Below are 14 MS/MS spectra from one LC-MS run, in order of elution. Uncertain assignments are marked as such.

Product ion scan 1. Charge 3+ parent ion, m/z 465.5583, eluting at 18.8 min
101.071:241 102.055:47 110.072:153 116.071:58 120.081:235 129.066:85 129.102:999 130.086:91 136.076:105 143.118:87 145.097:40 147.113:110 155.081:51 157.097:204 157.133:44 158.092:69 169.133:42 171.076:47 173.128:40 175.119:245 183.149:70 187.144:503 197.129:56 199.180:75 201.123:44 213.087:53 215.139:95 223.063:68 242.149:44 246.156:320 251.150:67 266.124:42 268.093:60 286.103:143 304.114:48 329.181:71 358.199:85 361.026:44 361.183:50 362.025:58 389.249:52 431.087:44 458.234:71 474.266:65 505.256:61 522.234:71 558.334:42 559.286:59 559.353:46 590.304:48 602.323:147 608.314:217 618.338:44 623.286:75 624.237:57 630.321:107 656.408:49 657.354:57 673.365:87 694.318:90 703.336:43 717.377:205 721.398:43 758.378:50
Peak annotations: 175.119 [y1] | 522.234 [y4] | 623.286 [y5] | 694.318 [y6] | 157.097 [b2] | 158.092 [y1-NH3] | 458.234 [y4-CH4SO] | 559.286 [y5-CH4SO] | 630.321 [y6-CH4SO] | 758.378 [y7-CH4SO] | 129.102 [a2] | 286.103 [int. DST-H2O] | 304.114 [int. DST] | 101.071 [immonium Q] | 102.055 [immonium E]
Hits:
  GVDSTLQATAM(+15.99)ER (prob. 90%)
Apparently also in the isolation window: IHGATQIAGAIDAR (3+, m/z 465.26): 246.156 [y2] | 251.150 [b2] | 361.183 [y3] | 474.266 [y4] | 602.323 [y6] | 608.314 [b6] | 673.365 [y7] | 721.398 [b7]

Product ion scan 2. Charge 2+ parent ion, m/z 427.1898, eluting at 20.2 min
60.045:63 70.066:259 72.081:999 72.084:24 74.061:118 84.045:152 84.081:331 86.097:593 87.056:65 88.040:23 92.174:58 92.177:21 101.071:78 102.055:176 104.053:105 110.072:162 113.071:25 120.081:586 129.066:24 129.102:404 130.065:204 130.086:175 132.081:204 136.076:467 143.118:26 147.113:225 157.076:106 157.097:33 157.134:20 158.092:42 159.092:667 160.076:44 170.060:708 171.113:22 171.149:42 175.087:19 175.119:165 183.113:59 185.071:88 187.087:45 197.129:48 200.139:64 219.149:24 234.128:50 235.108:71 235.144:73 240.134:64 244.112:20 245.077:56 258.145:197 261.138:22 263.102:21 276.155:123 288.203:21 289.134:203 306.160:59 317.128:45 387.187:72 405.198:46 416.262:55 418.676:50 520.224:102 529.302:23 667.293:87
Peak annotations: 175.119 [y1] | 158.092 [y1-NH3] | 74.061 [a1] | 418.676 [precursor-NH3++] | 60.045 [immonium S] | 86.097 [immonium L/I] | 88.040 [immonium D] | 104.053 [immonium M]
Hits:
  TDISDM(+15.99)R (prob. 60%)
  something else (prob. 40%)

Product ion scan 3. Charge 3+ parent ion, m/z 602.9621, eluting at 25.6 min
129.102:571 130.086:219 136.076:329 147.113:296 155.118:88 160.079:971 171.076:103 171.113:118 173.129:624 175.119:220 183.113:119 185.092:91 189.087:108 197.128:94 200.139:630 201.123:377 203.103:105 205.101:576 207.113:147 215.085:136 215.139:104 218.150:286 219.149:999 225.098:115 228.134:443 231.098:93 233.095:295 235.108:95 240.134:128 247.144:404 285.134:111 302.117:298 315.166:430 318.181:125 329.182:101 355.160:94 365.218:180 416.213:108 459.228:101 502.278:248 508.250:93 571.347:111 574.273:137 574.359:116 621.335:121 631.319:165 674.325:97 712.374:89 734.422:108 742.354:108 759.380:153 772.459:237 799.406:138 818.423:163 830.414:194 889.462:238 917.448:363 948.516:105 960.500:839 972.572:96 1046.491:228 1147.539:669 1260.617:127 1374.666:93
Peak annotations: 147.113 [y1] | 218.150 [y2] | 365.218 [y3] | 183.113 [y3++] | 502.278 [y4] | 631.319 [y5] | 759.380 [y6] | 830.414 [y7] | 917.448 [y8] | 459.228 [y8++] | 1046.491 [y9] | 1147.539 [y10] | 574.273 [y10++] | 1260.617 [y11] | 1374.666 [y12] | 233.095 [b2] | 129.102 [y1-H2O] | 130.086 [y1-NH3] | 200.139 [y2-H2O] | 201.123 [y2-NH3] | 742.354 [y6-NH3] | 215.085 [b2-H2O] | 302.117 [b3-H2O] | 205.101 [a2] | 315.166 [int. SIN] | 329.182 [int. NIT] | 416.213 [int. TSIN]
Hits:
  MTSINITESAQEHFAK (prob. 99%)
Apparently also in the isolation window: FVAADEAATLAK (2+, m/z 603.82): 247.144 [b2] | 318.181 [b3] | 574.359 [y6] | 818.423 [y8] | 889.462 [y9] | 960.500 [y10]

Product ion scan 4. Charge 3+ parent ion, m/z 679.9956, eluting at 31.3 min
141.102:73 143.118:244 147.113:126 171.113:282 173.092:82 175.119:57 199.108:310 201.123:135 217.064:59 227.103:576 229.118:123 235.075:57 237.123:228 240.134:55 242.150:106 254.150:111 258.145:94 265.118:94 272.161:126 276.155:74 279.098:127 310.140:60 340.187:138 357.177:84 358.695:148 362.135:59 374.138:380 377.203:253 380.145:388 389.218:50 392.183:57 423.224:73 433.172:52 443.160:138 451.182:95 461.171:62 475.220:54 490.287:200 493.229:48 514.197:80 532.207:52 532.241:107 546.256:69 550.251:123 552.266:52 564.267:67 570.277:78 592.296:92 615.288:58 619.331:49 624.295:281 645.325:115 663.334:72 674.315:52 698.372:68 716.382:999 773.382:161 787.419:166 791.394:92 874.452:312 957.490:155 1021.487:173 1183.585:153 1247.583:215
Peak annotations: 147.113 [y1] | 276.155 [y2] | 377.203 [y3] | 490.287 [y4] | 619.331 [y5] | 716.382 [y6] | 358.695 [y6++] | 787.419 [y7] | 874.452 [y8] | 1021.487 [y9] | 1247.583 [y11] | 624.295 [y11++] | 171.113 [b2] | 272.161 [b3] | 550.251 [b5] | 663.334 [b6] | 791.394 [b7] | 258.145 [y2-H2O] | 698.372 [y6-H2O] | 957.490 [y9-CH4SO] | 1183.585 [y11-CH4SO] | 592.296 [y11-CH4SO++] | 615.288 [y11-H2O++] | 254.150 [b3-H2O] | 532.241 [b5-H2O] | 645.325 [b6-H2O] | 773.382 [b7-H2O] | 143.118 [a2] | 674.315 [precursor-NH3+++] | 173.092 [int. AT] | 199.108 [int. PE-CO] | 201.123 [int. DL-CO] | 217.064 [int. M(+15.99)S-H2O] | 227.103 [int. PE] | 229.118 [int. DL] | 235.075 [int. M(+15.99)S] | 237.123 [int. TY-CO] | 242.150 [int. LQ] | 265.118 [int. TY] | 279.098 [int. YD] | 340.187 [int. PEL] | 357.177 [int. DLQ] | 362.135 [int. TYD-H2O] | 374.138 [int. PEM(+15.99)] | 380.145 [int. TYD] | 392.183 [int. YDL] | 451.182 [int. ATYD] | 461.171 [int. PEM(+15.99)S] | 493.229 [int. TYDL] | 532.207 [int. PEM(+15.99)SA] | 570.277 [int. PELTE]
Hits:
  VATYDLQPEM(+15.99)SAPELTEK (prob. 99%)

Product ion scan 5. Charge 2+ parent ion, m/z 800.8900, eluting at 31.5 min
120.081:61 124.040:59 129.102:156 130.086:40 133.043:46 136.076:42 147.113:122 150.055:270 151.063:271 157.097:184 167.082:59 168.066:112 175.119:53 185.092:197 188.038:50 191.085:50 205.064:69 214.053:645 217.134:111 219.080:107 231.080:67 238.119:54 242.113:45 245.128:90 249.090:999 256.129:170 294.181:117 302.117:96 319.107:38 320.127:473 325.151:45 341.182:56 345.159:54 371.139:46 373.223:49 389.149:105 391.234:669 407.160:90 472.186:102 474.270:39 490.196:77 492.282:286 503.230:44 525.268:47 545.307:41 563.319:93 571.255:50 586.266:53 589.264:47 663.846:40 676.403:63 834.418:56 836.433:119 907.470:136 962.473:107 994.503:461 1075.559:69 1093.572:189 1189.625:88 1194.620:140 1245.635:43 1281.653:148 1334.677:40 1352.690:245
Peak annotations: 147.113 [y1] | 294.181 [y2] | 391.234 [y3] | 492.282 [y4] | 563.319 [y5] | 676.403 [y6] | 836.433 [y7] | 907.470 [y8] | 994.503 [y9] | 1093.572 [y10] | 1194.620 [y11] | 1281.653 [y12] | 1352.690 [y13] | 249.090 [b2] | 320.127 [b3] | 407.160 [b4] | 129.102 [y1-H2O] | 130.086 [y1-NH3] | 373.223 [y3-H2O] | 474.270 [y4-H2O] | 545.307 [y5-H2O] | 1075.559 [y10-H2O] | 1334.677 [y13-H2O] | 185.092 [b2-CH4SO] | 231.080 [b2-H2O] | 256.129 [b3-CH4SO] | 302.117 [b3-H2O] | 389.149 [b4-H2O] | 490.196 [b5-H2O] | 589.264 [b6-H2O] | 191.085 [int. M(+15.99)A-CO] | 217.134 [int. PF-CO] | 219.080 [int. M(+15.99)A] | 245.128 [int. PF] | 319.107 [int. SAC(+57.02)] | 345.159 [int. AC(+57.02)L] | 120.081 [immonium F] | 133.043 [immonium C(cam)]
Hits:
  TM(+15.99)ASTVSAC(+57.02)LATPFK (prob. 99%)

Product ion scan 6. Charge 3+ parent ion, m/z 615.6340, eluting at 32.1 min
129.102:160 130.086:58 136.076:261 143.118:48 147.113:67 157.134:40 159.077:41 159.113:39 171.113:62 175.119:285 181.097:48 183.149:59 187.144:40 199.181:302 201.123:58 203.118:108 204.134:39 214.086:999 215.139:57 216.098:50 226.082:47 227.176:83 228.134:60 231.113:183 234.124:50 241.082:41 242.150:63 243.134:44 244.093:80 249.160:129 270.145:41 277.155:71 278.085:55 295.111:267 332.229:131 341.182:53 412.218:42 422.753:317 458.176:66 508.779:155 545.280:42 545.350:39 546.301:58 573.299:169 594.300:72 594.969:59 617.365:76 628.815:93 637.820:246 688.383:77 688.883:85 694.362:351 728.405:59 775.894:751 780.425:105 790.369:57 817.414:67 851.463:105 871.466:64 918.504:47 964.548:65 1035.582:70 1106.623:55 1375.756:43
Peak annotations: 175.119 [y1] | 545.350 [y4] | 422.753 [y7++] | 508.779 [y9++] | 573.299 [y10++] | 637.820 [y11++] | 694.362 [y12++] | 775.894 [y13++] | 295.111 [b2] | 458.176 [b3] | 728.405 [y6-NH3] | 628.815 [y11-H2O++] | 231.113 [b2-CH4SO] | 594.300 [precursor-CH4SO+++] | 136.076 [immonium Y]
Hits:
  FM(+15.99)YLEEGDVAEITRR (prob. 99%)

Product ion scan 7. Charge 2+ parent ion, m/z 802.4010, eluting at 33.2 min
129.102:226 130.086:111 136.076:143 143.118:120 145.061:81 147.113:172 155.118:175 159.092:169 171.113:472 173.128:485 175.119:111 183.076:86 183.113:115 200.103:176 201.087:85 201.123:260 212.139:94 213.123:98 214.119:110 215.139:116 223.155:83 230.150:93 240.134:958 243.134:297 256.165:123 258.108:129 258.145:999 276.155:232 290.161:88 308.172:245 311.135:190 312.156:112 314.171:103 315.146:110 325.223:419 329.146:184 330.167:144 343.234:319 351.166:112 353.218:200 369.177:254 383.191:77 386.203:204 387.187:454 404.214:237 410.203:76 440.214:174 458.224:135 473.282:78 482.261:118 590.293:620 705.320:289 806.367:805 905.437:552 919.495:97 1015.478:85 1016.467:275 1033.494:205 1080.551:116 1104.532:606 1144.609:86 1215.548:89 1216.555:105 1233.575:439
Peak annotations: 147.113 [y1] | 276.155 [y2] | 404.214 [y3] | 590.293 [y4] | 705.320 [y5] | 806.367 [y6] | 905.437 [y7] | 1033.494 [y8] | 1104.532 [y9] | 1233.575 [y10] | 171.113 [b2] | 258.145 [b3] | 129.102 [y1-H2O] | 130.086 [y1-NH3] | 386.203 [y3-H2O] | 387.187 [y3-NH3] | 1015.478 [y8-H2O] | 1016.467 [y8-NH3] | 1216.555 [y10-NH3] | 240.134 [b3-H2O] | 353.218 [b4-H2O] | 482.261 [b5-H2O] | 143.118 [a2] | 230.150 [a3] | 145.061 [int. GS] | 173.128 [int. SI-CO] | 183.076 [int. EA-H2O] | 183.113 [int. SI-H2O] | 200.103 [int. AQ] | 201.087 [int. EA] | 201.123 [int. SI] | 215.139 [int. IE-CO] | 243.134 [int. IE] | 258.108 [int. QE] | 311.135 [int. EAQ-H2O] | 312.156 [int. SIE-H2O] | 314.171 [int. IEA] | 315.146 [int. WQ] | 329.146 [int. EAQ] | 330.167 [int. SIE] | 159.092 [immonium W]
Hits:
  IGSIEAQVTDWQEK (prob. 99%)

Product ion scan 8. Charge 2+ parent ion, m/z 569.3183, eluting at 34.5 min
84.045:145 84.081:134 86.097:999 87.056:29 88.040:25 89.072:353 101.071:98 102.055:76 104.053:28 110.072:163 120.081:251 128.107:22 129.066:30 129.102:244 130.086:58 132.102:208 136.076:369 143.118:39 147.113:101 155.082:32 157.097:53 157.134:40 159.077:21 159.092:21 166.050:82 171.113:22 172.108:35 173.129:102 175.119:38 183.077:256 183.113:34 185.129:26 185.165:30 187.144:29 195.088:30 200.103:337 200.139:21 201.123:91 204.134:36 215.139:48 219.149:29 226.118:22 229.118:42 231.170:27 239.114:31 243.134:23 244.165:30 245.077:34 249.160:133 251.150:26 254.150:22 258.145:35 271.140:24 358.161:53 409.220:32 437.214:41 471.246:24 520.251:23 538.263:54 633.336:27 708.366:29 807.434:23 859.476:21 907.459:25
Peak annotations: 132.102 [y1] | 231.170 [y2] | 200.103 [b2] | 271.140 [b3] | 907.459 [b9] | 183.077 [b2-NH3] | 172.108 [a2] | 409.220 [int. HTLG] | 437.214 [int. ADIH] | 84.045 [immonium Q-NH3] | 86.097 [immonium L/I] | 88.040 [immonium D] | 101.071 [immonium Q] | 110.072 [immonium H]
Hits:
  AQADIHTLGVL (prob. 90%)

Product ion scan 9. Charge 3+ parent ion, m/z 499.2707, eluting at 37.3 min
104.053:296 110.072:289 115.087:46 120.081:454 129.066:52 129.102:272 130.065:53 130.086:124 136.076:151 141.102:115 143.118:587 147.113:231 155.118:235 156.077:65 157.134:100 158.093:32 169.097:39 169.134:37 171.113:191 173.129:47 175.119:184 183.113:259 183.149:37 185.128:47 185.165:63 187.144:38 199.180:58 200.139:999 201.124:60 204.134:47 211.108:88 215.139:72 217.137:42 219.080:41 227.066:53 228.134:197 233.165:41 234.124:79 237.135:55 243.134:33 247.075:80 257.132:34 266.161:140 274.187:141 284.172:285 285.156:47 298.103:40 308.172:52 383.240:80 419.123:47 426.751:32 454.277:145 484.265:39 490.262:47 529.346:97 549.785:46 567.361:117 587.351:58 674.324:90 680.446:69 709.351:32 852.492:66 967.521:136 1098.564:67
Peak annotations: 147.113 [y1] | 284.172 [y2] | 383.240 [y3] | 454.277 [y4] | 567.361 [y5] | 680.446 [y6] | 852.492 [y8] | 426.751 [y8++] | 967.521 [y9] | 484.265 [y9++] | 1098.564 [y10] | 549.785 [y10++] | 228.134 [b2] | 285.156 [b3] | 129.102 [y1-H2O] | 130.086 [y1-NH3] | 266.161 [y2-H2O] | 211.108 [b2-NH3] | 200.139 [a2] | 143.118 [int. IG-CO] | 157.134 [int. LA-CO] | 171.113 [int. IG] | 185.128 [int. LA] | 219.080 [int. MD-CO] | 237.135 [int. VH] | 247.075 [int. MD] | 308.172 [int. AVH] | 419.123 [int. MDGD] | 104.053 [immonium M] | 110.072 [immonium H]
Hits:
  NIGIMDGDLLAVHK (prob. 99%)

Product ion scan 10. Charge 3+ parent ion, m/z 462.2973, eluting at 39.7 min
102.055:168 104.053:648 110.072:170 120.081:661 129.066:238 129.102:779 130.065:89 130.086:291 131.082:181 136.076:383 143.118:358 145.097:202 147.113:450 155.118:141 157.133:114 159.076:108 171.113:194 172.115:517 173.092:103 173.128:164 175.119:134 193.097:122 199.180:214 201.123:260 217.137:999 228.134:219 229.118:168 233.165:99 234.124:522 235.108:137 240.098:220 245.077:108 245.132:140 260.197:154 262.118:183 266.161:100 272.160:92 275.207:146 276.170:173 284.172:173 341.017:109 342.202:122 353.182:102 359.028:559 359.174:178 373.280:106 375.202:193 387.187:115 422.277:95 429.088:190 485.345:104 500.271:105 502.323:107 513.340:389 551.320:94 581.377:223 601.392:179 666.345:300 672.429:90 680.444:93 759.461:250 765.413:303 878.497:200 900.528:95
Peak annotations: 147.113 [y1] | 260.197 [y2] | 373.280 [y3] | 502.323 [y4] | 601.392 [y5] | 672.429 [y6] | 759.461 [y7] | 513.340 [b5] | 129.102 [y1-H2O] | 130.086 [y1-NH3] | 485.345 [a5] | 102.055 [immonium E]
Hits:
  KLSLAISAVELIK (prob. 90%)
Apparently also in the isolation window: MINFLVDEFKK (3+, m/z 461.92): 245.132 [b2] | 275.207 [y2] | 359.174 [b3] | 422.277 [y3] | 551.320 [y4] | 666.345 [y5] | 765.413 [y6] | 878.497 [y7]

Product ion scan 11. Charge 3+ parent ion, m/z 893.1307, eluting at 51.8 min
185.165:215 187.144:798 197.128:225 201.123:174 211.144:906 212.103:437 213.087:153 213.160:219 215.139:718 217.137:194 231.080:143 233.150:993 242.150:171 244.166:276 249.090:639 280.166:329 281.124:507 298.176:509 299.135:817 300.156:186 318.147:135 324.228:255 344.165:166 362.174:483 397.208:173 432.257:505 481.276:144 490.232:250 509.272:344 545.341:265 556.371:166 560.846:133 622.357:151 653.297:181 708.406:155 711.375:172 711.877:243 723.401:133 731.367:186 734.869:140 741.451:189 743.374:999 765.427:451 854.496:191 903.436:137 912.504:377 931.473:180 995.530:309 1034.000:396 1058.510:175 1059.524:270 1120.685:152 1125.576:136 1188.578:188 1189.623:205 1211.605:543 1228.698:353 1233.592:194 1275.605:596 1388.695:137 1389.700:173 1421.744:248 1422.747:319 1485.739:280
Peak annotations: 233.150 [y2] | 556.371 [y5] | 854.496 [y8] | 249.090 [b2] | 362.174 [b3] | 490.232 [b4] | 653.297 [b5] | 215.139 [y2-H2O] | 231.080 [b2-H2O] | 298.176 [b3-CH4SO] | 344.165 [b3-H2O] | 903.436 [b17-H2O++] | 281.124 [int. PNS-H2O] | 299.135 [int. PNS] | 324.228 [int. PII] | 509.272 [int. PNSPI] | 622.357 [int. PNSPII]
Hits:
  M(+15.99)TIQYLGDAGQKADTLTPNSPIITL (prob. 90%)

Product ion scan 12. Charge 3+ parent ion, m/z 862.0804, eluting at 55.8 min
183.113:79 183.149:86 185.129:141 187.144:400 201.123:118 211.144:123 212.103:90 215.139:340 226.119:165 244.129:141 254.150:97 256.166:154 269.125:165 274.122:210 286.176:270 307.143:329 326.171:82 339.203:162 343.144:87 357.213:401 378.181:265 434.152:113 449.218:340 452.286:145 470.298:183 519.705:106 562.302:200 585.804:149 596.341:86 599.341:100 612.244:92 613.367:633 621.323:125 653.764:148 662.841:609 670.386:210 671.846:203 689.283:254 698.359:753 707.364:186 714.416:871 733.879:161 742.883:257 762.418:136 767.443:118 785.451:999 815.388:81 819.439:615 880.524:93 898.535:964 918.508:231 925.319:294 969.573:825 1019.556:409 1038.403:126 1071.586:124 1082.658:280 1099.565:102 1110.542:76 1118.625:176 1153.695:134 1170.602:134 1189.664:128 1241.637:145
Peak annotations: 307.143 [y2] | 378.181 [y3] | 449.218 [y4] | 562.302 [y5] | 762.418 [y7] | 819.439 [y8] | 918.508 [y9] | 1019.556 [y10] | 1118.625 [y11] | 1189.664 [y12] | 274.122 [b2] | 434.152 [b3] | 925.319 [b7] | 1038.403 [b8] | 226.119 [int. TAA-H2O] | 244.129 [int. TAA] | 256.166 [int. LAA] | 357.213 [int. VTVG]
Hits:
  IC(+57.02)C(+57.02)FNDDIQGTAAVTVGSLLAAC(+57.02)K (prob. 99%)

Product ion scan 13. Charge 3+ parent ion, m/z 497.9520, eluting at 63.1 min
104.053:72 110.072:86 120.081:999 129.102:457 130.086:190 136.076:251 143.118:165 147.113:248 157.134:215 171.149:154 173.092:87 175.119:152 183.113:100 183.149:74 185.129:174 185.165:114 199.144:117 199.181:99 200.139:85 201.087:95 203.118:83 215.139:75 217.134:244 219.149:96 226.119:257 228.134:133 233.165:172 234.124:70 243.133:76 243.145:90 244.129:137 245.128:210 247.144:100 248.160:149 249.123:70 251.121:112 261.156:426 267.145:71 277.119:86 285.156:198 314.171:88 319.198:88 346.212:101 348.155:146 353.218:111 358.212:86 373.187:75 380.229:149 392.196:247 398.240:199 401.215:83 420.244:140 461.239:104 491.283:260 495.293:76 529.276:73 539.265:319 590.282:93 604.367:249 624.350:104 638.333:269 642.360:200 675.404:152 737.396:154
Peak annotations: 147.113 [y1] | 261.156 [y2] | 392.196 [y3] | 539.265 [y4] | 638.333 [y5] | 737.396 [y6] | 228.134 [b2] | 285.156 [b3] | 398.240 [b4] | 495.293 [b5] | 642.360 [b6] | 129.102 [y1-H2O] | 130.086 [y1-NH3] | 243.145 [y2-H2O] | 244.129 [y2-NH3] | 267.145 [b3-H2O] | 380.229 [b4-H2O] | 624.350 [b6-H2O] | 200.139 [a2] | 171.149 [int. VV-CO] | 199.144 [int. VV] | 217.134 [int. PF-CO] | 219.149 [int. VF-CO] | 245.128 [int. PF] | 247.144 [int. VF] | 346.212 [int. VVF] | 358.212 [int. IPF] | 104.053 [immonium M] | 120.081 [immonium F]
Hits:
  QVGIPFIVVFMNK (prob. 99%)

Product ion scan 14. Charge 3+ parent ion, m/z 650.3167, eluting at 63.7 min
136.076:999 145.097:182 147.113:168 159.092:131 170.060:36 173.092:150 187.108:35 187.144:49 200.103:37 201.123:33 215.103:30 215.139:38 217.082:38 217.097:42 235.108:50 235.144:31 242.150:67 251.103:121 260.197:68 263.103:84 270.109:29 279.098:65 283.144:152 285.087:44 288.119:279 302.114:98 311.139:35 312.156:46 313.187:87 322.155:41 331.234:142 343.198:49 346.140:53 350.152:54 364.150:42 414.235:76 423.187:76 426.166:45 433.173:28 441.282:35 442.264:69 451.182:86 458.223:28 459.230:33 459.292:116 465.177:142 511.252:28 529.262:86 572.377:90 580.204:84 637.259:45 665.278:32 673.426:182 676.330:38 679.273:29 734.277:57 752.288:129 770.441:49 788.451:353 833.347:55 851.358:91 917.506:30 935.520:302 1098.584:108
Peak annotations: 147.113 [y1] | 260.197 [y2] | 331.234 [y3] | 459.292 [y4] | 572.377 [y5] | 673.426 [y6] | 788.451 [y7] | 935.520 [y8] | 1098.584 [y9] | 173.092 [b2] | 288.119 [b3] | 451.182 [b4] | 637.259 [b5] | 752.288 [b6] | 851.358 [b7] | 441.282 [y4-H2O] | 442.264 [y4-NH3] | 770.441 [y7-H2O] | 917.506 [y8-H2O] | 270.109 [b3-H2O] | 433.173 [b4-H2O] | 734.277 [b6-H2O] | 833.347 [b7-H2O] | 145.097 [a2] | 423.187 [a4] | 187.108 [int. DV-CO] | 187.144 [int. TL-CO] | 200.103 [int. QA] | 215.103 [int. DV] | 215.139 [int. TL] | 217.082 [int. DT] | 235.108 [int. FD-CO] | 242.150 [int. LQ] | 251.103 [int. DY-CO] | 263.103 [int. FD] | 279.098 [int. DY] | 283.144 [int. YF-CO] | 302.114 [int. WD] | 311.139 [int. YF] | 313.187 [int. LQA] | 322.155 [int. YW-CO] | 343.198 [int. TLQ] | 346.140 [int. FDT-H2O] | 350.152 [int. YW] | 364.150 [int. FDT] | 414.235 [int. TLQA] | 426.166 [int. YFD] | 458.223 [int. DTLQ] | 465.177 [int. DYW] | 580.204 [int. DYWD] | 136.076 [immonium Y] | 159.092 [immonium W]
Hits:
  TADYWDVYFDTLQAIK (prob. 99%)

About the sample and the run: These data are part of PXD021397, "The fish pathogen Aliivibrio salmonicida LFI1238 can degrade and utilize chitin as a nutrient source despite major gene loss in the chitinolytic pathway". The sample was prepared from Aliivibrio salmonicida LFI1238. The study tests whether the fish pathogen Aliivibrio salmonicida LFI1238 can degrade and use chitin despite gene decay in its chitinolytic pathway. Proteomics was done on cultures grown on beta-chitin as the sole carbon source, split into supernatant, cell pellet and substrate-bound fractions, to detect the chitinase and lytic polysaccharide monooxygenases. Conditions of this sample: strain: LFI1238; medium: minimal medium with 1% beta-chitin as sole carbon source; time: mid-exponential phase. The proteins had been digested by trypsin. Instrument and fragmentation method: Q Exactive, HCD.